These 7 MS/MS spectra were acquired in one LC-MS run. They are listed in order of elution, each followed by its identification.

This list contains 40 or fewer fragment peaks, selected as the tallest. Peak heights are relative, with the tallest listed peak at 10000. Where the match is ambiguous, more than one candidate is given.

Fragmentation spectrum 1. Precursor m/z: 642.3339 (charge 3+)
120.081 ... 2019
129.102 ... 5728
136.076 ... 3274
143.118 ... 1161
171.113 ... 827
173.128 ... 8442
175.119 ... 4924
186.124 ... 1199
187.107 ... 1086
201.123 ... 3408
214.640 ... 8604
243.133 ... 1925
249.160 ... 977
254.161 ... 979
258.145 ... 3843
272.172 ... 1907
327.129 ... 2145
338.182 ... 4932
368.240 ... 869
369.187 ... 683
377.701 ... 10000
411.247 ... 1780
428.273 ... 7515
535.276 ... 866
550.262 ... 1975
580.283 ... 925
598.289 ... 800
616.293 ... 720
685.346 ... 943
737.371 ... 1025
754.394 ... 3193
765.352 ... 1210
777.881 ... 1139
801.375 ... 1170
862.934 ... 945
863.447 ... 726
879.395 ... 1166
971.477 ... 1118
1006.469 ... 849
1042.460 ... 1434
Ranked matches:
- SLGLGQGKDISDPNDPRR | 90%
Mods: none
Theoretical neutral mass: 1923.9763 Da
Intensity explained: 66%
Cleavages seen: 8 of 17
From protein: Rho GDP-dissociation inhibitor (AA0117_g6507, A0A177DKV5)
Protein positions: 43-60
Fragment ions:
120.081 ... 2019 unknown
129.102 ... 5728 unknown
136.076 ... 3274 unknown
143.118 ... 1161 internal LG-CO
171.113 ... 827 internal LG
173.128 ... 8442 a2
175.119 ... 4924 y1
186.124 ... 1199 internal GK
187.107 ... 1086 unknown
201.123 ... 3408 b2
214.640 ... 8604 y3++
243.133 ... 1925 unknown
249.160 ... 977 unknown
254.161 ... 979 internal PR
258.145 ... 3843 b3
272.172 ... 1907 unknown
327.129 ... 2145 internal DPN
338.182 ... 4932 unknown
368.240 ... 869 unknown
369.187 ... 683 y6-NH3++
377.701 ... 10000 y6++
411.247 ... 1780 y3-NH3
428.273 ... 7515 y3
535.276 ... 866 y9++
550.262 ... 1975 unknown
580.283 ... 925 internal PNDPR
598.289 ... 800 unknown
616.293 ... 720 unknown
685.346 ... 943 y12++
737.371 ... 1025 y6-NH3
754.394 ... 3193 y6
765.352 ... 1210 unknown
777.881 ... 1139 y14++
801.375 ... 1170 unknown
862.934 ... 945 y16++
863.447 ... 726 unknown
879.395 ... 1166 unknown
971.477 ... 1118 unknown
1006.469 ... 849 unknown
1042.460 ... 1434 unknown

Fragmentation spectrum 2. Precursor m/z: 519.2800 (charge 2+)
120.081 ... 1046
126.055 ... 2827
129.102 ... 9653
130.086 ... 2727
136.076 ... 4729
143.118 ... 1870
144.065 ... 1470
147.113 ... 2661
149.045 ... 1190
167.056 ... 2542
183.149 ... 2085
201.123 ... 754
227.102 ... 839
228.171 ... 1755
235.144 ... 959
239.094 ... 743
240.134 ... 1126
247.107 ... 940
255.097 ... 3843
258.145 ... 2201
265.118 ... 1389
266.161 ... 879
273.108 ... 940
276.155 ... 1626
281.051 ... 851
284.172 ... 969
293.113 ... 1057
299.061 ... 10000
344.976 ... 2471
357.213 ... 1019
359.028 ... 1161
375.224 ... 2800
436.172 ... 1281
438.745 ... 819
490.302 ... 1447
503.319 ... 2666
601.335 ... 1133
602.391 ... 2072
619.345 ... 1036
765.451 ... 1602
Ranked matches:
- (+42.01)-TEYVKVEK | 99%
Mods: acetylation on the N-terminus
Theoretical neutral mass: 1036.5441 Da
Intensity explained: 52%
Cleavages seen: 7 of 7
From protein: Mitochondrial outer membrane protein porin (AA0117_g10459, A0A177DGE7)
Protein positions: 2-9
Fragment ions:
120.081 ... 1046 unknown
126.055 ... 2827 unknown
129.102 ... 9653 y1-H2O
130.086 ... 2727 y1-NH3
136.076 ... 4729 imm. Y
143.118 ... 1870 unknown
144.065 ... 1470 b1
147.113 ... 2661 y1
149.045 ... 1190 unknown
167.056 ... 2542 unknown
183.149 ... 2085 unknown
201.123 ... 754 unknown
227.102 ... 839 unknown
228.171 ... 1755 unknown
235.144 ... 959 unknown
239.094 ... 743 unknown
240.134 ... 1126 unknown
247.107 ... 940 unknown
255.097 ... 3843 b2-H2O
258.145 ... 2201 y2-H2O
265.118 ... 1389 unknown
266.161 ... 879 unknown
273.108 ... 940 b2
276.155 ... 1626 y2
281.051 ... 851 unknown
284.172 ... 969 unknown
293.113 ... 1057 unknown
299.061 ... 10000 unknown
344.976 ... 2471 unknown
357.213 ... 1019 y3-H2O
359.028 ... 1161 unknown
375.224 ... 2800 y3
436.172 ... 1281 b3
438.745 ... 819 y7-H2O++
490.302 ... 1447 internal YVKV
503.319 ... 2666 y4
601.335 ... 1133 unknown
602.391 ... 2072 y5
619.345 ... 1036 unknown
765.451 ... 1602 y6

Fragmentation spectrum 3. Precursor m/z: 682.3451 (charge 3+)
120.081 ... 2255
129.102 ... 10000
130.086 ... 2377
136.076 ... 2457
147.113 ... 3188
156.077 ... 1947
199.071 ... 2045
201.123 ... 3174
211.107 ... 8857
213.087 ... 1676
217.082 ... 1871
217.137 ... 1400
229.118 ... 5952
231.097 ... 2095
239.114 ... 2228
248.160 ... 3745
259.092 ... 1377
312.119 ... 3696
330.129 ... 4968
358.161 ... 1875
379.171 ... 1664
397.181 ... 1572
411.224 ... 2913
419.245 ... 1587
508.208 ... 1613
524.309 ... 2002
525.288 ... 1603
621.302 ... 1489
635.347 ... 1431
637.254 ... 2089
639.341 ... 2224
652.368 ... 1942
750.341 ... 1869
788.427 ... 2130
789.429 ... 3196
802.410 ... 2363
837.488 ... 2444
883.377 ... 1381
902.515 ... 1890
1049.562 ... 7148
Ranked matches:
- (+42.01)-SVEEGTHTLPDGKQLYTK | 99%
Mods: acetylation on the N-terminus
Theoretical neutral mass: 2044.0113 Da
Intensity explained: 65%
Cleavages seen: 10 of 17
Fragment ions:
120.081 ... 2255 unknown
129.102 ... 10000 y1-H2O
130.086 ... 2377 y1-NH3
136.076 ... 2457 imm. Y
147.113 ... 3188 y1
156.077 ... 1947 unknown
199.071 ... 2045 unknown
201.123 ... 3174 a2
211.107 ... 8857 b2-H2O
213.087 ... 1676 internal PD
217.082 ... 1871 unknown
217.137 ... 1400 unknown
229.118 ... 5952 b2
231.097 ... 2095 internal EE-CO
239.114 ... 2228 internal TH
248.160 ... 3745 y2
259.092 ... 1377 internal EE
312.119 ... 3696 unknown
330.129 ... 4968 unknown
358.161 ... 1875 b3
379.171 ... 1664 unknown
397.181 ... 1572 internal GTHT
411.224 ... 2913 y3
419.245 ... 1587 y7++
508.208 ... 1613 unknown
524.309 ... 2002 y4
525.288 ... 1603 y9++
621.302 ... 1489 unknown
635.347 ... 1431 y5-NH3
637.254 ... 2089 unknown
639.341 ... 2224 unknown
652.368 ... 1942 y5
750.341 ... 1869 unknown
788.427 ... 2130 unknown
789.429 ... 3196 unknown
802.410 ... 2363 unknown
837.488 ... 2444 y7
883.377 ... 1381 b8
902.515 ... 1890 unknown
1049.562 ... 7148 y9

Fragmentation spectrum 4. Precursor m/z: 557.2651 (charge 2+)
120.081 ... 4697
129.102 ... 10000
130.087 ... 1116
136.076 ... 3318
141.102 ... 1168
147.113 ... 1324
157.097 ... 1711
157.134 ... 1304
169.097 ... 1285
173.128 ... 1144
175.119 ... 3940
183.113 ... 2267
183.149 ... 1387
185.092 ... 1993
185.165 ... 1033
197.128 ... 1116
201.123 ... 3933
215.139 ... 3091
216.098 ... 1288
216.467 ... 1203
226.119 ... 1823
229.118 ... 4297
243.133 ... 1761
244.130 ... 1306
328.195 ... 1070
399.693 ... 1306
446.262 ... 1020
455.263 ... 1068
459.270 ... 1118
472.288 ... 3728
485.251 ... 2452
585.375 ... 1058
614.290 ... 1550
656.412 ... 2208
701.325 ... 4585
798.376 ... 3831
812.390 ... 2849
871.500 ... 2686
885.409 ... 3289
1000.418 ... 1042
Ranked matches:
- LDSPSEFYR | 99%
Mods: none
Theoretical neutral mass: 1112.5138 Da
Intensity explained: 44%
Cleavages seen: 6 of 8
Fragment ions:
120.081 ... 4697 imm. F
129.102 ... 10000 unknown
130.087 ... 1116 unknown
136.076 ... 3318 imm. Y
141.102 ... 1168 unknown
147.113 ... 1324 unknown
157.097 ... 1711 internal SP-CO
157.134 ... 1304 unknown
169.097 ... 1285 unknown
173.128 ... 1144 unknown
175.119 ... 3940 y1
183.113 ... 2267 unknown
183.149 ... 1387 unknown
185.092 ... 1993 internal SP
185.165 ... 1033 unknown
197.128 ... 1116 unknown
201.123 ... 3933 a2
215.139 ... 3091 unknown
216.098 ... 1288 unknown
216.467 ... 1203 unknown
226.119 ... 1823 unknown
229.118 ... 4297 b2
243.133 ... 1761 unknown
244.130 ... 1306 unknown
328.195 ... 1070 unknown
399.693 ... 1306 y6++
446.262 ... 1020 unknown
455.263 ... 1068 unknown
459.270 ... 1118 unknown
472.288 ... 3728 unknown
485.251 ... 2452 y3
585.375 ... 1058 unknown
614.290 ... 1550 y4
656.412 ... 2208 unknown
701.325 ... 4585 y5
798.376 ... 3831 y6
812.390 ... 2849 unknown
871.500 ... 2686 unknown
885.409 ... 3289 y7
1000.418 ... 1042 unknown

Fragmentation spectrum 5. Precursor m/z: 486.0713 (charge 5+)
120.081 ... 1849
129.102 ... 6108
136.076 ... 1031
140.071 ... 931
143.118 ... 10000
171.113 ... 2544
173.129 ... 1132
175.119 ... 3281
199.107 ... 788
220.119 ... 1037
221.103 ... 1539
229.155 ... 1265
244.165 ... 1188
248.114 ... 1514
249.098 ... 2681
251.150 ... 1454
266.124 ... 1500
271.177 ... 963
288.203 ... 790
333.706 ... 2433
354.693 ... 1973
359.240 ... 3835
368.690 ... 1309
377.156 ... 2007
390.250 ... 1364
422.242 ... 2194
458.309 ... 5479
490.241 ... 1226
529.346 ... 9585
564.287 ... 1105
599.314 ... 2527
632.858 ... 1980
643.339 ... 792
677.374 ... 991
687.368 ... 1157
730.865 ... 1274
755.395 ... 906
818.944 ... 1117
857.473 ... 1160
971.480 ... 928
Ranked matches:
- GIQHQIIKEDVRDDLHAVALR | 99%
Mods: none
Theoretical neutral mass: 2425.3190 Da
Intensity explained: 58%
Cleavages seen: 12 of 20
Fragment ions:
120.081 ... 1849 unknown
129.102 ... 6108 unknown
136.076 ... 1031 unknown
140.071 ... 931 unknown
143.118 ... 10000 a2
171.113 ... 2544 b2
173.129 ... 1132 unknown
175.119 ... 3281 y1
199.107 ... 788 unknown
220.119 ... 1037 unknown
221.103 ... 1539 unknown
229.155 ... 1265 unknown
244.165 ... 1188 unknown
248.114 ... 1514 unknown
249.098 ... 2681 unknown
251.150 ... 1454 internal LH
266.124 ... 1500 internal QH
271.177 ... 963 a3
288.203 ... 790 y2
333.706 ... 2433 y6++
354.693 ... 1973 unknown
359.240 ... 3835 y3
368.690 ... 1309 unknown
377.156 ... 2007 unknown
390.250 ... 1364 y7++
422.242 ... 2194 y11+++
458.309 ... 5479 y4
490.241 ... 1226 unknown
529.346 ... 9585 y5
564.287 ... 1105 b5
599.314 ... 2527 unknown
632.858 ... 1980 y11++
643.339 ... 792 unknown
677.374 ... 991 b6
687.368 ... 1157 unknown
730.865 ... 1274 unknown
755.395 ... 906 unknown
818.944 ... 1117 y14++
857.473 ... 1160 unknown
971.480 ... 928 unknown

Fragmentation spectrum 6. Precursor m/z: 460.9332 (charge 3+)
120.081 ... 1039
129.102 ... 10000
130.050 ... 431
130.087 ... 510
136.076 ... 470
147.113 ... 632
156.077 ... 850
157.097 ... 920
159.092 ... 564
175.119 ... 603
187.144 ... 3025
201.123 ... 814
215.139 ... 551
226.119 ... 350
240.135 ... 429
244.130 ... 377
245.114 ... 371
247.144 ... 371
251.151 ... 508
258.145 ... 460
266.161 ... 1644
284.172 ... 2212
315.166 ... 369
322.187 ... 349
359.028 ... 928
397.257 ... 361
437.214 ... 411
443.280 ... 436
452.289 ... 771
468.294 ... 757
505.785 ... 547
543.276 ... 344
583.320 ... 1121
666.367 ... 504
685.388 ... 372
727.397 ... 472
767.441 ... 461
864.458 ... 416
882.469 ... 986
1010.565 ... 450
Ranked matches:
- GVTIKDALDAIHK | 99%
Mods: none
Theoretical neutral mass: 1379.7773 Da
Intensity explained: 77%
Cleavages seen: 11 of 12
Fragment ions:
120.081 ... 1039 unknown
129.102 ... 10000 a2
130.050 ... 431 unknown
130.087 ... 510 y1-NH3
136.076 ... 470 unknown
147.113 ... 632 y1
156.077 ... 850 unknown
157.097 ... 920 b2
159.092 ... 564 unknown
175.119 ... 603 unknown
187.144 ... 3025 internal TI-CO
201.123 ... 814 internal VT
215.139 ... 551 internal TI
226.119 ... 350 unknown
240.135 ... 429 b3-H2O
244.130 ... 377 internal KD
245.114 ... 371 unknown
247.144 ... 371 unknown
251.151 ... 508 internal IH
258.145 ... 460 b3
266.161 ... 1644 y2-H2O
284.172 ... 2212 y2
315.166 ... 369 internal KDA
322.187 ... 349 internal AIH
359.028 ... 928 unknown
397.257 ... 361 y3
437.214 ... 411 internal DAIH
443.280 ... 436 unknown
452.289 ... 771 unknown
468.294 ... 757 y4
505.785 ... 547 y9++
543.276 ... 344 unknown
583.320 ... 1121 y5
666.367 ... 504 unknown
685.388 ... 372 b7
727.397 ... 472 unknown
767.441 ... 461 y7
864.458 ... 416 y8-H2O
882.469 ... 986 y8
1010.565 ... 450 y9

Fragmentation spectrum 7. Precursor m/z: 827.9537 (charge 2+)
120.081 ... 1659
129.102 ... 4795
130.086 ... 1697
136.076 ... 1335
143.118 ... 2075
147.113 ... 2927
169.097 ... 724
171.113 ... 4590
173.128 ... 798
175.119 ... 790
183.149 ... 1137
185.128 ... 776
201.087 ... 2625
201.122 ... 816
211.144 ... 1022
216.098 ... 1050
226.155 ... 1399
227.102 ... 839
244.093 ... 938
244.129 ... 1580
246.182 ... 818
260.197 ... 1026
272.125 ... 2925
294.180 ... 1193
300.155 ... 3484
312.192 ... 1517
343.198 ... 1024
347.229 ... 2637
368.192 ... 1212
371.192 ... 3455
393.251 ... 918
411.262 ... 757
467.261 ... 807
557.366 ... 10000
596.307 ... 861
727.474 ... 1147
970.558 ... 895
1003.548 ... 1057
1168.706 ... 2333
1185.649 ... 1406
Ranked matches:
- VAEAVSQNEGIPITVK | 99%
Mods: none
Theoretical neutral mass: 1653.8938 Da
Intensity explained: 76%
Cleavages seen: 10 of 15
From protein: Probable 26S proteasome regulatory subunit p27 (AA0117_g9396, A0A4Q4N915)
Protein positions: 177-192
Fragment ions:
120.081 ... 1659 unknown
129.102 ... 4795 y1-H2O
130.086 ... 1697 y1-NH3
136.076 ... 1335 unknown
143.118 ... 2075 a2
147.113 ... 2927 y1
169.097 ... 724 unknown
171.113 ... 4590 b2
173.128 ... 798 internal TV-CO
175.119 ... 790 unknown
183.149 ... 1137 internal IP-CO
185.128 ... 776 unknown
201.087 ... 2625 internal AE
201.122 ... 816 internal TV
211.144 ... 1022 internal IP
216.098 ... 1050 internal SQ
226.155 ... 1399 unknown
227.102 ... 839 unknown
244.093 ... 938 internal NE
244.129 ... 1580 unknown
246.182 ... 818 y2
260.197 ... 1026 unknown
272.125 ... 2925 internal AEA
294.180 ... 1193 internal PIT-H2O
300.155 ... 3484 b3
312.192 ... 1517 internal PIT
343.198 ... 1024 a4
347.229 ... 2637 y3
368.192 ... 1212 unknown
371.192 ... 3455 b4
393.251 ... 918 unknown
411.262 ... 757 internal PITV
467.261 ... 807 unknown
557.366 ... 10000 y5
596.307 ... 861 unknown
727.474 ... 1147 y7
970.558 ... 895 y9
1003.548 ... 1057 unknown
1168.706 ... 2333 unknown
1185.649 ... 1406 y11

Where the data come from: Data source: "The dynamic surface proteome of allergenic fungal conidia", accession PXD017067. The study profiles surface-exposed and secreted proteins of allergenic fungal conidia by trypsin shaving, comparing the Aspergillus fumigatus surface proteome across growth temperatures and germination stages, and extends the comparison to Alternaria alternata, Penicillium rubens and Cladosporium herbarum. Sample details: organism: Alternaria alternata; material: resting conidia. Proteolytic enzyme: trypsin. The experiment used Q Exactive as its mass spectrometer.